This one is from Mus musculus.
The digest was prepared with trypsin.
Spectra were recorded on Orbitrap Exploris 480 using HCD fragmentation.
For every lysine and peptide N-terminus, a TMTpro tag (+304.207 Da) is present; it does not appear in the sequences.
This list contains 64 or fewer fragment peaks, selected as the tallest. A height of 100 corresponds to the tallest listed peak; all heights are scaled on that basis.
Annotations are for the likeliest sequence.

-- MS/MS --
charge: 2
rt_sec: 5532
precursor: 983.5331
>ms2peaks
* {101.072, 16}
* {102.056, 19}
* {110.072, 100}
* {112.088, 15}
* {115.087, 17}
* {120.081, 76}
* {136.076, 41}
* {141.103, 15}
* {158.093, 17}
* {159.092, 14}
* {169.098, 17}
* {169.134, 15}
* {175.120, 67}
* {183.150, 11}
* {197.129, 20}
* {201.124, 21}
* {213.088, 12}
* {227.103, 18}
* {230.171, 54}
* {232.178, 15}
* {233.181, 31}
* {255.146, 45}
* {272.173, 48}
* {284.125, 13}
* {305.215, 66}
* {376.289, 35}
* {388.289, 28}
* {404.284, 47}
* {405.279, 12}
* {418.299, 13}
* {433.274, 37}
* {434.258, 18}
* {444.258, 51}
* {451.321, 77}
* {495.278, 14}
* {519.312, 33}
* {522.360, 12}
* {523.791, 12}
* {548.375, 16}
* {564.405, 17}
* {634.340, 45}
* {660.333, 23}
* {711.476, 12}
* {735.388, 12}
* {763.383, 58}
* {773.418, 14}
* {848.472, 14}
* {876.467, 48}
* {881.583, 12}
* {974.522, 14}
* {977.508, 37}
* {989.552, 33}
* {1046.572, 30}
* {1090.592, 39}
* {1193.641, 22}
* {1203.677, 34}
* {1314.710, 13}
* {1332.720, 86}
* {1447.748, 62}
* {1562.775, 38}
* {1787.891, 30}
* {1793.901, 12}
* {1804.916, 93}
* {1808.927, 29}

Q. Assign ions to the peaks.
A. y1 +R 175.120, y2 +P 272.173, y4 +AT 444.258, y6 +SE 660.333, y7 +I 773.418, y9 +GF 977.508, y10 +L 1090.592, y11 +I 1203.677, y12 +E 1332.720, y13 +D 1447.748, y14 +D 1562.775, b1 +V 404.284, b2 +D 519.312, b3 +D 634.340, b4 +E 763.383, b5 +I 876.467, b6 +L 989.552, b7 +G 1046.572, b8 +F 1193.641, y1-NH3 158.093, y2-NH3 255.146, y12-H2O 1314.710, a1 376.289, a4 735.388, a5 848.472, precursor-H2O^2+ 974.522, IS internal 201.124, E immonium 102.056, R-NH3 immonium 112.088, F immonium 120.081, intact tag 305.215

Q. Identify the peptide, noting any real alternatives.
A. VDDEILGFISEATPR
Probability correct: 99%
Not ruled out: none in contention

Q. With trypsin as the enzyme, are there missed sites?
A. None were missed.

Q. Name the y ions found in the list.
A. y1, y2, y4, y6, y7, y9, y10, y11, y12, y13 and y14.

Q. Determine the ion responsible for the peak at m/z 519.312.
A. Ion b2 is the peak at m/z 519.312: the first 2 residues (VD), charge 1+.

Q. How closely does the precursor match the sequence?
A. Since the calculated m/z is 983.5263, the error works out to +7.0 ppm.